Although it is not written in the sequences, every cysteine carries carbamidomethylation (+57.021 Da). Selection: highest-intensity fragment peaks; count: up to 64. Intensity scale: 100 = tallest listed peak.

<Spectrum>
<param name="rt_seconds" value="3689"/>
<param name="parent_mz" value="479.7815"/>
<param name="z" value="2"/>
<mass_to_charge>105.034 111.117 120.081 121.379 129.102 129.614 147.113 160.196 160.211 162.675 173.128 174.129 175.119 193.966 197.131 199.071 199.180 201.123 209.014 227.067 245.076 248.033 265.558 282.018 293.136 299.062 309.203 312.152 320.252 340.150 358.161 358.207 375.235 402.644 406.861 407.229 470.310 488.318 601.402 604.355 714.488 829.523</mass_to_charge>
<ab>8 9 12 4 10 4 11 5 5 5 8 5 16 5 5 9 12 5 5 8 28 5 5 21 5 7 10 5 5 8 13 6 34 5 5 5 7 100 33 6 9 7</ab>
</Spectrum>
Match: EDLILSLR
Posterior probability: 0.99
Alternatives: none found
Formula: C42H75N11O14
Monoisotopic mass: 957.5495 Da
Source protein: MMS19 nucleotide excision repair protein homolog (Mms19, Q9D071)
Location: 240-247
Protein's organism: Mus musculus
Order not fixed by the main ion series: E1-D2, S6-L7
Fragment assignments:
mz,ion
173.128,internal-LS-CO
175.119,y1+
201.123,internal-LS
227.067,b2-H2O+
245.076,b2+
340.150,b3-H2O+
358.161,b3+
358.207,y3-NH3+
375.235,y3+
470.310,y4-H2O+
488.318,y4+
601.402,y5+
714.488,y6+

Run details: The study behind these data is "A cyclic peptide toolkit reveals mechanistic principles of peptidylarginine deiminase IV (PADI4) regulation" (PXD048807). Material from Mus musculus was analysed. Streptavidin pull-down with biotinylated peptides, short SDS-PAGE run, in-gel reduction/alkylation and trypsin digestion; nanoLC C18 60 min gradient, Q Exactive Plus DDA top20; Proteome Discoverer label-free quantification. Experimental condition: strain: E14 mouse embryonic stem cells; material: cell lysate; genotype: stable expression of human PADI4; extract: cyclic peptide pull-down. Protease: trypsin. Ions fragmented via HCD.